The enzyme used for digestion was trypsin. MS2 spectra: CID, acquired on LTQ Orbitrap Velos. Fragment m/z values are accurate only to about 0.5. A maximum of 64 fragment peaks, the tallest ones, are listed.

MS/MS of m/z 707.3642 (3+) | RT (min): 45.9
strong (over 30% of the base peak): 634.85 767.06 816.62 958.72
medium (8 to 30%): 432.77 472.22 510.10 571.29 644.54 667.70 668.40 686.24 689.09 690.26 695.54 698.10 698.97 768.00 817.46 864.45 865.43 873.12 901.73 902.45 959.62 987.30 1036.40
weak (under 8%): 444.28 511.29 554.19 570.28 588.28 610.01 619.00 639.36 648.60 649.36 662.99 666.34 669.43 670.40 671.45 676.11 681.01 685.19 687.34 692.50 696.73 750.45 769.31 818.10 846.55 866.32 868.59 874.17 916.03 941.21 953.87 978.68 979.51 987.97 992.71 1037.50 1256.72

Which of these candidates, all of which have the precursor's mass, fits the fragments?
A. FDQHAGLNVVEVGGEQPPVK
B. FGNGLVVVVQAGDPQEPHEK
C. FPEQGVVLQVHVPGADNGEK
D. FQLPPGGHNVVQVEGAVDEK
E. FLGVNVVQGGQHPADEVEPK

(B)
For the b and y ions, the match counts are 6 for A, 17 for B, 4 for C, 7 for D and 8 for E.

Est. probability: 0.99
Peak annotations: [(432.77, "y7++"), (472.22, "b5-NH3"), (510.10, "y4"), (511.29, "y4 isotope"), (554.19, "y10++"), (570.28, "b6-H2O"), (571.29, "b12++ or b6-NH3"), (588.28, "b6"), (667.70, "y12++"), (767.06, "y14++ or y6"), (769.31, "b8-NH3"), (816.62, "y15++"), (864.45, "y7"), (873.12, "y16++"), (901.73, "y17++"), (958.72, "y18++"), (987.30, "b19++ or y19++"), (1036.40, "y9"), (1037.50, "y9 isotope"), (1256.72, "b13")]